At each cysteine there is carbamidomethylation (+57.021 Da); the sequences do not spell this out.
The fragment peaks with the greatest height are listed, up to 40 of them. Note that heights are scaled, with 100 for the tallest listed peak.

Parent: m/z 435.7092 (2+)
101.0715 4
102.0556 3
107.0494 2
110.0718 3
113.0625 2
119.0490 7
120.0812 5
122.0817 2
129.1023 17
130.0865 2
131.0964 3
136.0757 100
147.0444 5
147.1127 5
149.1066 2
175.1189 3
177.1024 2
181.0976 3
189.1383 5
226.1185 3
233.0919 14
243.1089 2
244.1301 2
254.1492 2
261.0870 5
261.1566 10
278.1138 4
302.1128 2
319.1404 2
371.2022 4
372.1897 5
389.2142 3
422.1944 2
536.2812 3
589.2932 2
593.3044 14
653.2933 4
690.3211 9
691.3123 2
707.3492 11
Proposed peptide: YNGFQNK
Estimated probability: 99%
Not ruled out: none found
PTMs: none | Monoisotopic mass: 869.4032 Da | Intensity explained: 74% | Bonds covered: 6 of 6 | Measured neutral mass: 869.404 Da
Fragment annotation:
101.0715 immonium Q
120.0812 immonium F
129.1023 y1-H2O
130.0865 y1-NH3
136.0757 immonium Y
147.1127 y1
243.1089 int(QN)
244.1301 y2-NH3
261.0870 b2-NH3
261.1566 y2
278.1138 b2
319.1404 int(NGF)
371.2022 y3-H2O
372.1897 y3-NH3
389.2142 y3
536.2812 y4
593.3044 y5
690.3211 y6-NH3
707.3492 y6

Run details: The sample is from Physcomitrium patens. Sample details: material: protonema; treatment: low light; mixed genotypes: wild type background (plastid roGFP2 sensor line) and gr1 knockout. The proteins underwent trypsin digestion. Note that the data were acquired on Q Exactive with HCD fragmentation.